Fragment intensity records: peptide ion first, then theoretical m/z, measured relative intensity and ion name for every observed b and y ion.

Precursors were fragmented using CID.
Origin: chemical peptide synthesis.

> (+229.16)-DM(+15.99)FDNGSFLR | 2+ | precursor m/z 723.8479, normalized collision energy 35
345.197: 0.15 [b1]
693.368: 1.00 [y6]
754.328: 0.38 [b4]
1102.499: 0.08 [y9]
1272.577: 0.08 [b9]

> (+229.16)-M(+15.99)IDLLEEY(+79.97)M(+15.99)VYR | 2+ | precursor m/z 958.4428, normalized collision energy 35
338.182: 0.04 [y2]
377.206: 0.21 [b1]
437.251: 0.04 [y3]
478.683: 0.02 [y6 2+]
490.290: 0.36 [b2]
543.204: 0.03 [y7 2+]
584.286: 0.07 [y4]
599.746: 0.03 [y8 2+]
605.317: 0.72 [b3]
656.288: 0.06 [y9 2+]
713.802: 0.34 [y10 2+]
718.401: 0.22 [b4]
770.344: 0.74 [y11 2+]
827.316: 0.35 [y5]
831.485: 0.37 [b5]
960.527: 0.02 [b6]
1085.401: 0.09 [y7]
1089.570: 0.20 [b7]
1198.485: 0.15 [y8]
1311.569: 1.00 [y9]
1332.600: 0.07 [b8]
1426.596: 0.23 [y10]
1479.635: 0.04 [b9]
1539.680: 0.17 [y11]
1578.703: 0.06 [b10]
1741.767: 0.15 [b11]

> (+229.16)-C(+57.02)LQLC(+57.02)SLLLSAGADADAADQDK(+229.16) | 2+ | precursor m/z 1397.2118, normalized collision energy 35
390.201: 0.02 [b1]
491.303: 0.05 [y2]
503.285: 0.07 [b2]
619.361: 0.50 [y3]
631.344: 0.30 [b3]
734.388: 0.12 [y4]
744.428: 0.22 [b4]
805.425: 0.10 [y5]
876.462: 0.77 [y6]
904.458: 0.23 [b5]
991.489: 0.43 [y7]
1062.526: 0.66 [y8]
1104.574: 0.59 [b7]
1177.553: 0.19 [y9]
1202.615: 0.02 [y21 2+]
1217.658: 1.00 [b8]
1248.591: 0.11 [y10]
1305.612: 0.50 [y11]
1330.742: 0.73 [b9]
1376.649: 0.18 [y12]
1417.774: 0.16 [b10]
1463.681: 0.65 [y13]
1488.812: 0.05 [b11]
1545.833: 0.08 [b12]
1576.765: 0.35 [y14]
1616.870: 0.07 [b13]
1689.849: 0.20 [y15]
1731.897: 0.23 [b14]
1802.933: 0.09 [y16]
1889.965: 0.07 [y17]
1917.961: 0.18 [b16]
1988.998: 0.03 [b17]

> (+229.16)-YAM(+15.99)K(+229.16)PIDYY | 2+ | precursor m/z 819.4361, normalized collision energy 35
393.234: 0.04 [b1]
464.271: 0.03 [b2]
484.786: 0.04 [b4 2+]
589.854: 0.06 [b6 2+]
611.306: 0.02 [b3]
647.367: 1.00 [b7 2+]
670.308: 0.05 [y5]
728.899: 0.10 [b8 2+]
968.564: 0.03 [b4]
1027.566: 0.03 [y6]
1174.602: 0.01 [y7]
1245.639: 0.02 [y8]

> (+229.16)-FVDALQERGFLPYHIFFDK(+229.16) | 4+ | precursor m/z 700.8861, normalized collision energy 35
376.276: 0.08 [y1]
377.239: 0.01 [b1]
491.303: 0.11 [y2]
518.295: 0.03 [y6 2+]
519.289: 0.01 [y10 3+]
590.329: 0.01 [y12 3+]
591.334: 0.07 [b3]
635.007: 1.00 [b14 3+]
638.371: 0.23 [y3]
648.353: 0.02 [y8 2+]
662.371: 0.01 [b4]
672.702: 0.60 [b15 3+]
713.724: 0.02 [y15 3+]
721.724: 0.29 [b16 3+]
737.404: 0.12 [y16 3+]
753.419: 0.17 [b11 2+]
770.747: 0.06 [b17 3+]
785.440: 0.44 [y4]
801.946: 0.03 [b12 2+]
808.769: 0.06 [y18 3+]
883.477: 0.37 [b13 2+]
898.524: 0.12 [y5]
952.007: 0.14 [b14 2+]

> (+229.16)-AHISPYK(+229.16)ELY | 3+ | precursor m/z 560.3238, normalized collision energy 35
182.081: 0.03 [y1]
219.637: 0.02 [b2 2+]
276.179: 0.05 [b3 2+]
295.165: 0.03 [y2]
301.207: 0.03 [b1]
319.695: 0.40 [b4 2+]
368.221: 0.05 [b5 2+]
424.208: 0.02 [y3]
438.266: 0.21 [b2]
449.753: 0.05 [b6 2+]
472.768: 0.05 [y5 2+]
521.295: 1.00 [y6 2+]
621.353: 0.06 [y8 2+]
628.382: 0.17 [b7 2+]
638.382: 0.49 [b4]
692.903: 0.16 [b8 2+]
749.445: 0.08 [b9 2+]
781.466: 0.05 [y4]
944.529: 0.03 [y5]
1041.582: 0.13 [y6]

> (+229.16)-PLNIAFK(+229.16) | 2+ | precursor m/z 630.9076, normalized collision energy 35
327.223: 0.01 [b1]
376.276: 0.37 [y1]
411.258: 0.01 [y5 2+]
440.307: 0.35 [b2]
523.344: 0.53 [y2]
554.350: 0.77 [b3]
594.381: 1.00 [y3]
667.434: 0.51 [b4]
707.465: 0.38 [y4]
738.471: 0.42 [b5]
821.508: 0.56 [y5]
885.540: 0.22 [b6]
934.592: 0.14 [y6]

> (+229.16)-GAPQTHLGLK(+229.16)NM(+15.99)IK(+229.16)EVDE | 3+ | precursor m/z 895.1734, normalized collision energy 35
731.451: 1.00 [b10 2+]
788.472: 0.50 [b11 2+]
821.447: 1.00 [b6]
846.984: 1.00 [y10 2+]
848.456: 0.25 [y5]
875.495: 0.75 [y11 2+]
932.037: 0.25 [y12 2+]
934.531: 0.25 [b7]
1163.646: 0.25 [y16 2+]
1222.619: 0.25 [y8]

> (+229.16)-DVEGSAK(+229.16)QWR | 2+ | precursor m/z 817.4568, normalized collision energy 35
345.197: 0.15 [b1]
361.198: 0.01 [y2]
444.266: 0.07 [b2]
489.257: 0.02 [y3]
531.306: 0.17 [y7 2+]
573.308: 0.20 [b3]
595.828: 0.02 [y8 2+]
630.330: 0.04 [b4]
637.361: 0.05 [b8 2+]
645.362: 1.00 [y9 2+]
717.362: 0.04 [b5]
730.401: 0.08 [b9 2+]
788.399: 0.17 [b6]
846.515: 0.03 [y4]
917.552: 0.04 [y5]
1004.584: 0.03 [y6]
1061.605: 0.24 [y7]
1145.657: 0.03 [b7]
1190.648: 0.08 [y8]
1273.715: 0.04 [b8]
1289.716: 0.12 [y9]
1459.795: 0.08 [b9]

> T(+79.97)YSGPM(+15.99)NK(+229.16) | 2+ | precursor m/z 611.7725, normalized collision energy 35
345.085: 0.19 [b2]
367.707: 0.05 [y4 2+]
376.276: 0.19 [y1]
396.218: 0.16 [y5 2+]
432.117: 0.13 [b3]
439.734: 1.00 [y6 2+]
489.138: 0.05 [b4]
490.319: 0.14 [y2]
521.265: 0.08 [y7 2+]
586.191: 0.07 [b5]
637.354: 0.05 [y3]
733.226: 0.02 [b6]
734.407: 0.16 [y4]
791.428: 0.47 [y5]
847.269: 0.04 [b7]
878.460: 0.12 [y6]